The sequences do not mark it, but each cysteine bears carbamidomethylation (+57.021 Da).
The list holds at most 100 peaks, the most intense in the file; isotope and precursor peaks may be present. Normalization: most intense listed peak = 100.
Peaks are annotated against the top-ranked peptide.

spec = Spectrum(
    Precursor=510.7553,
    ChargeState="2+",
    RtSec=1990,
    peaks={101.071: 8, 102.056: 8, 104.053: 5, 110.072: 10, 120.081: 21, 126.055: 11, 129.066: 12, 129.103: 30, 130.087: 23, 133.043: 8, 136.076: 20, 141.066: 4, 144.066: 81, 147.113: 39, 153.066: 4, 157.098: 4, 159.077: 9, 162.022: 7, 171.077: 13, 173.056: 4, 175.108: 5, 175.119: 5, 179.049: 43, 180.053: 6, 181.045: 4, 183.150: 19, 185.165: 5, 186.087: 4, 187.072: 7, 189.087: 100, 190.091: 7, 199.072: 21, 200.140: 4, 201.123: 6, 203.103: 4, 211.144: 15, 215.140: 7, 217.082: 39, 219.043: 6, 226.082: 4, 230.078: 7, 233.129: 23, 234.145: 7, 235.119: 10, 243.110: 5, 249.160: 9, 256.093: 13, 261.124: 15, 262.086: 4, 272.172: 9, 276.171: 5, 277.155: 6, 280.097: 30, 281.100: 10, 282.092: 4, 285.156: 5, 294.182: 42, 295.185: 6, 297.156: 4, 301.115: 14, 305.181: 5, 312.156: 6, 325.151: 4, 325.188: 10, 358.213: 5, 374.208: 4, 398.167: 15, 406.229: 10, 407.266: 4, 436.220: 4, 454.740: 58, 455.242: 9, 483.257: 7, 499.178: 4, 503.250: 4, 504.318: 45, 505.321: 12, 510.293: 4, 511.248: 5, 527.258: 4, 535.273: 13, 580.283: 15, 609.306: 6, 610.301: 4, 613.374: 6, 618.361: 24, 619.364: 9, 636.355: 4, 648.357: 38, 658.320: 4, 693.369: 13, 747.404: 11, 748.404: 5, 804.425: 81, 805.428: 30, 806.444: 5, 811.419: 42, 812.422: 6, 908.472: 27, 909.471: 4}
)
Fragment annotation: y1 +K at 147.113, y2 +F at 294.182, y3 +I at 407.266, y4 +P at 504.318, y5 +N at 618.361, y6 +E at 747.404, y6^2 at 374.208, y7 +G at 804.425, b2 +DT at 217.082, y1-H2O at 129.103, y1-NH3 at 130.087, y2-H2O at 276.171, y2-NH3 at 277.155, b2-H2O at 199.072, b3-H2O at 256.093, b5-H2O at 499.178, a2 at 189.087, int(GEN) at 301.115, int(NPI) at 325.188, int(PIF) at 358.213, int(GENP) at 398.167, Imm-E at 102.056, Imm-F at 120.081, a2 isotope at 190.091, y2 isotope at 295.185, y4 isotope at 505.321, y5 isotope at 619.364, y6 isotope at 748.404, y7 isotope at 805.428
Sequence: DTGENPIFK (confidence 99%)
Modified residues: none
Chemical formula: C45H69N11O16
Mass error: +3.6 ppm
Observed mass: 1019.496 Da
Peptide ends: one end was not made by the enzyme

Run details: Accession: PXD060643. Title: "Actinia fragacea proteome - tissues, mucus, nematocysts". Source species: Actinia fragacea. Conditions of this sample: extract: SDT buffer protein extract, trypsin digest. Protease used: trypsin. Measured on Q Exactive HF (HCD).